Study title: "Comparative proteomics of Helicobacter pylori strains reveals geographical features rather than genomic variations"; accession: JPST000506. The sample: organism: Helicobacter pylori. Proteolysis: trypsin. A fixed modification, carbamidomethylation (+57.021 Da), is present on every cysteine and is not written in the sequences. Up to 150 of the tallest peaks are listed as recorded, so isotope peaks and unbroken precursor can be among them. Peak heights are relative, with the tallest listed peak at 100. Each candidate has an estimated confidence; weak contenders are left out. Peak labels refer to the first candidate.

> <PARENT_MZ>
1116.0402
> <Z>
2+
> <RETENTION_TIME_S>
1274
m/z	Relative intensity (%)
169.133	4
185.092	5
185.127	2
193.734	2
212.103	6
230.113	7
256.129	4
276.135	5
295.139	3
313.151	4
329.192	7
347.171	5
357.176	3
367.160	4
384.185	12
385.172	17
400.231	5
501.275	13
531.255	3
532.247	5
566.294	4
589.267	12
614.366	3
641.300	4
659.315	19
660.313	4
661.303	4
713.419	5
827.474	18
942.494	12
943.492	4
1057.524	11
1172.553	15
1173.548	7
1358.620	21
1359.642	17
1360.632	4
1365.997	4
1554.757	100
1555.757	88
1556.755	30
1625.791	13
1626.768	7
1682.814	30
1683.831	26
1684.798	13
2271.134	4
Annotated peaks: 329.192: y3 +GPR | 400.231: y4 +A | 501.275: y5 +T | 614.366: y6 +I | 713.419: y7 +V | 827.474: y8 +N | 942.494: y9 +N(+0.98) | 1057.524: y10 +D | 1172.553: y11 +D | 1358.620: y12 +W | 1554.757: y14 +PV | 1625.791: y15 +A | 1682.814: y16 +G | 230.113: b2 +QT | 212.103: b2-H2O | 313.151: b3-H2O | 384.185: b4-H2O | 385.172: b4-NH3 | 531.255: b5-H2O | 532.247: b5-NH3 | 589.267: b6-NH3 | 659.315: b7-H2O | 276.135: int AFG | 347.171: int AFGA | 660.313: b7-H2O isotope | 943.492: y9 isotope | 1173.548: y11 isotope | 1555.757: y14 isotope | 1556.755: y14 2nd isotope | 1683.831: y16 isotope
Peptide: QTTAFGAPVWDDN(+0.98)NVITAGPR (95%)
Monoisotopic mass: 2230.0655 Da
Matched intensity: 85%
Cleavages seen: 14 of 20
Protein match: Catalase (katA, P77872)
Order not fixed by the main ion series: Q1-T2, T3-F5, P8-V9, G19-R21